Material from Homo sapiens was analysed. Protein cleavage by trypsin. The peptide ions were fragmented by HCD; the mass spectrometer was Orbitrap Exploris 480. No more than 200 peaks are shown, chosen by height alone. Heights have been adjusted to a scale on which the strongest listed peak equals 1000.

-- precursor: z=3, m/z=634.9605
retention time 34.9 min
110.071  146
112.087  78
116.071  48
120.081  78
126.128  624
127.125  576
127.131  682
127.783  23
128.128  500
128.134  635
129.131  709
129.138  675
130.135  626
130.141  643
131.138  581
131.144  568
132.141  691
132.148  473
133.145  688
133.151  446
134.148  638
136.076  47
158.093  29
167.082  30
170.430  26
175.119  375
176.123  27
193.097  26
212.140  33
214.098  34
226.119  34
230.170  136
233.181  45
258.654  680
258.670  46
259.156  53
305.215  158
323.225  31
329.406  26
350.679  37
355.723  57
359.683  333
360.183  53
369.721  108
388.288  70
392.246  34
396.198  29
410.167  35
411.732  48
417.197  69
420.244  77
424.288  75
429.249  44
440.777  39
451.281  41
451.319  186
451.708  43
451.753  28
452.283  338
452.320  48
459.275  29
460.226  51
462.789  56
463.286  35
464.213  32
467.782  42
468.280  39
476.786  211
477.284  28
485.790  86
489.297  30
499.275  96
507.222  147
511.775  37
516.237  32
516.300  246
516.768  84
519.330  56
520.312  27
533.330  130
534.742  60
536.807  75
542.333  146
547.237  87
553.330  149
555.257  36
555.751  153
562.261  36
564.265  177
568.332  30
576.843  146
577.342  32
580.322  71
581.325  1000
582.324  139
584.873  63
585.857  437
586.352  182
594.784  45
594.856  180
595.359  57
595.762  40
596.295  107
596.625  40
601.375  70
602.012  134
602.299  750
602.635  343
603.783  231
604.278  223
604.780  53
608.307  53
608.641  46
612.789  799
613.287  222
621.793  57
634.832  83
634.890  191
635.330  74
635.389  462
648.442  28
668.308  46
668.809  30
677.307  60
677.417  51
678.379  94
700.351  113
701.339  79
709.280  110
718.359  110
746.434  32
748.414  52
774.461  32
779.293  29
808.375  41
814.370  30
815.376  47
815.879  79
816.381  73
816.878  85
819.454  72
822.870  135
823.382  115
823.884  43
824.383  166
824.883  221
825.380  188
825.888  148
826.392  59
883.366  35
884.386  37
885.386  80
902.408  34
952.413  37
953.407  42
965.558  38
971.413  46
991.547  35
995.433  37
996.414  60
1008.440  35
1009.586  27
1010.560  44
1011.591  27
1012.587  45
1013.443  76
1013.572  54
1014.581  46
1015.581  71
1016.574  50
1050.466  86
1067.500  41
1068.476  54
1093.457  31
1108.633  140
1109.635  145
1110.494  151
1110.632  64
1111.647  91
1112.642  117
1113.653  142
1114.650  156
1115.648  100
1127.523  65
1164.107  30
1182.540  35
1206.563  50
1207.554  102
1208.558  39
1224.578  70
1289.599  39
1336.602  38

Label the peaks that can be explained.
175.119 = y1, 459.275 = y3, 516.300 = y4, 258.654 = y4++, 718.359 = y6, 359.683 = y6++, 417.197 = y7++, 452.283 = b1, 581.325 = b2, 678.379 = b3, 158.093 = y1-NH3, 499.275 = y4-NH3, 700.351 = y6-H2O, 701.339 = y6-NH3, 350.679 = y6-H2O++, 815.376 = y7-H2O, 902.408 = y8-H3PO4, 451.708 = y8-H3PO4++, 1127.523 = y10-H3PO4, 564.265 = y10-H3PO4++, 1224.578 = y11-H3PO4, 612.789 = y11-H3PO4++, 677.307 = y12-H3PO4++, 1289.599 = b9-H3PO4, 424.288 = a1, 553.330 = a2, 602.299 = p-H3PO4+++, 226.119 = int(PQ), 112.087 = imm(R-NH3), 120.081 = imm(F), 305.215 = whole tag, 126.128 = reporter, 127.125 = reporter, 127.131 = reporter, 128.128 = reporter, 128.134 = reporter, 129.131 = reporter, 129.138 = reporter, 130.135 = reporter, 130.141 = reporter, 131.138 = reporter, 131.144 = reporter, 132.141 = reporter, 132.148 = reporter, 133.145 = reporter, 133.151 = reporter, 134.148 = reporter, 176.123 = y1 M+1, 259.156 = y4++ M+1, 360.183 = y6++ M+1, 582.324 = b2 M+1, 602.635 = p-H3PO4+++ M+1, 613.287 = y11-H3PO4++ M+1

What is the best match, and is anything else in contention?
(+304.21)-FEPPQS(+79.97)DSDGQRR (99%)

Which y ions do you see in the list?
y1, y3, y4, y6 and y7.

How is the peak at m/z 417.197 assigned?
Peak at m/z 417.197, assigned y7++: the last 7 residues (DSDGQRR), charge 2+.

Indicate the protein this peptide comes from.
U2 snRNP-associated SURP motif-containing protein (U2SURP, O15042), residues 231 to 243.

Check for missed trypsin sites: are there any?
Yes: after R12 (1 in all).